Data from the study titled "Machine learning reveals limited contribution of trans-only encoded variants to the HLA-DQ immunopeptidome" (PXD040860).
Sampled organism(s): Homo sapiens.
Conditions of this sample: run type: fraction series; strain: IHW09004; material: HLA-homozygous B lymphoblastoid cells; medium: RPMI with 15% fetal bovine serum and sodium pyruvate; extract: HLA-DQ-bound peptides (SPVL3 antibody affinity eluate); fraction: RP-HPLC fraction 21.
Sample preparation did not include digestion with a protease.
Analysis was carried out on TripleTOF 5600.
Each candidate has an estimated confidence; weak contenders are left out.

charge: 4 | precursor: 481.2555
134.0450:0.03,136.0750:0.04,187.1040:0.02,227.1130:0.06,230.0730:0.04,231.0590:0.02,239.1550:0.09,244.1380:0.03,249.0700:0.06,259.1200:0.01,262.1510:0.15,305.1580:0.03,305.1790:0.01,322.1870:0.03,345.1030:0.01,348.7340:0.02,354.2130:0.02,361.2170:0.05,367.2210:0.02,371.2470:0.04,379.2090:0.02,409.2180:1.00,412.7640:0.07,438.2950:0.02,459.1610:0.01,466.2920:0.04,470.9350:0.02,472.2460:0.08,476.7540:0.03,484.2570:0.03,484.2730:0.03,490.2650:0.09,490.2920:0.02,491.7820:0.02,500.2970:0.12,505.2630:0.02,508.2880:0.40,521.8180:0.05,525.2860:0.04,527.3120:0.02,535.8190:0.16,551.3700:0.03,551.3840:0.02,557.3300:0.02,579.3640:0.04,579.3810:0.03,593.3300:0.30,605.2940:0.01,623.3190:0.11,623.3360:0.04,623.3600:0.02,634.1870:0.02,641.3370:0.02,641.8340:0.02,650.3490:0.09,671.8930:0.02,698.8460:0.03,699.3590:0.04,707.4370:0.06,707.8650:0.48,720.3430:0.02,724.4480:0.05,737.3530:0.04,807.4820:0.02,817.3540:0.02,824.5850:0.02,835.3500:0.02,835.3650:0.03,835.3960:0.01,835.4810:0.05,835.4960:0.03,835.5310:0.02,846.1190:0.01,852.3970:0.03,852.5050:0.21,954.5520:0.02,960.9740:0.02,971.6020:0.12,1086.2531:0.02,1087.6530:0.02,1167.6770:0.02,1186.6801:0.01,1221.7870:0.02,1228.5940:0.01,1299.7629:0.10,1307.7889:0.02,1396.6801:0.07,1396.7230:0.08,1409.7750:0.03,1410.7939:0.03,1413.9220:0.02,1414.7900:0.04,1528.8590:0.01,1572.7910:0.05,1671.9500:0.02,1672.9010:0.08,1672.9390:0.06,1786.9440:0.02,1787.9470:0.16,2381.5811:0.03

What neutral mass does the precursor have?
1920.993 Da; that is (m/z − 1.00728) times 4.

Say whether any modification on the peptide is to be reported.
None.

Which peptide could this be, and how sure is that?
ARRVLQQFADNDVSRF
Conf.: secure, 99%

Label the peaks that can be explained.
| m/z | ion |
|---|---|
| 409.2180 | y3 |
| 707.8650 | b12(2+) |
| 508.2880 | y4 |
| 593.3300 | b10(2+) |
| 852.5050 | b7 |
| 535.8190 | b9(2+) |
| 500.2970 | b8(2+) |
| 623.3190 | y5 |
| 650.3490 | b11(2+) |
| 1396.7230 | b12-H2O |
| 472.2460 | b12(3+) |
| 707.4370 | b6-NH3 |
| 724.4480 | b6 |
| 699.3590 | b12-NH3(2+) |
| 737.3530 | y6 |
| 466.2920 | b4-NH3 |
| 579.3810 | b5-NH3 |
| 852.3970 | y7 |
| 244.1380 | internal SR |
| 322.1870 | y2 |
| 835.4960 | b7-NH3 |
| 835.3650 | y7-NH3 |
| 476.7540 | prec-H2O(4+) |
| 698.8460 | b12-H2O(2+) |
| 305.1580 | y2-NH3 |
| 491.7820 | b8-NH3(2+) |
| 505.2630 | b13(3+) |
| 641.8340 | b11-NH3(2+) |
| 641.3370 | b11-H2O(2+) |
| 367.2210 | b3-NH3 |
| 720.3430 | y12(2+) |
| 354.2130 | b6-NH3(2+) |
| 605.2940 | y5-H2O |
| 345.1030 | internal DND |

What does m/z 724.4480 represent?
Assignment for m/z 724.4480: b6, i.e. the first 6 residues (ARRVLQ), charge 1+.

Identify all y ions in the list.
y2, y3, y4, y5, y6, y7 and y12.